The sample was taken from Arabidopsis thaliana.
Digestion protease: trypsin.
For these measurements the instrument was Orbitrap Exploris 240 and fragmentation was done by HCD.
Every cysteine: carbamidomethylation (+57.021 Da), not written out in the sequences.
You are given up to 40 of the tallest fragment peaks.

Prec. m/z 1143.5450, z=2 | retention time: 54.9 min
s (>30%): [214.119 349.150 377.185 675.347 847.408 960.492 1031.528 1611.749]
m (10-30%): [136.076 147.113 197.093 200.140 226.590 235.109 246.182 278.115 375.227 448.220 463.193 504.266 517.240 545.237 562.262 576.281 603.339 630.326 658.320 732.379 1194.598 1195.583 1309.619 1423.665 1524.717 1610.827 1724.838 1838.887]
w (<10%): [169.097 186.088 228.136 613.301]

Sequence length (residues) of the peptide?
The peptide is 20 residues long.

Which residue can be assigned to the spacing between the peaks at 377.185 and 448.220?
The gap comes to 71.035. The residue that fits is alanine (A), residue mass 71.037.

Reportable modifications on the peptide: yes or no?
Yes. Modification entry: deamidation on N10.

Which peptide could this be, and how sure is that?
VNYANISTNN[Deamidated]YALDEVEEVK
Assignment confidence: 0.95

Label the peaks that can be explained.
147.113 = y1 | 246.182 = y2 | 375.227 = y3 | 504.266 = y4 | 603.339 = y5 | 732.379 = y6 | 847.408 = y7 | 960.492 = y8 | 1031.528 = y9 | 1194.598 = y10 | 1309.619 = y11 | 1423.665 = y12 | 1524.717 = y13 | 1611.749 = y14 | 1724.838 = y15 | 1838.887 = y16 | 214.119 = b2 | 377.185 = b3 | 448.220 = b4 | 562.262 = b5 | 675.347 = b6 | 197.093 = b2-NH3 | 545.237 = b5-NH3 | 658.320 = b6-NH3 | 186.088 = AN internal | 200.140 = NI-CO internal | 228.136 = NI internal | 235.109 = YA internal | 278.115 = NY internal | 349.150 = NYA internal | 463.193 = NYAN internal | 136.076 = imm. Y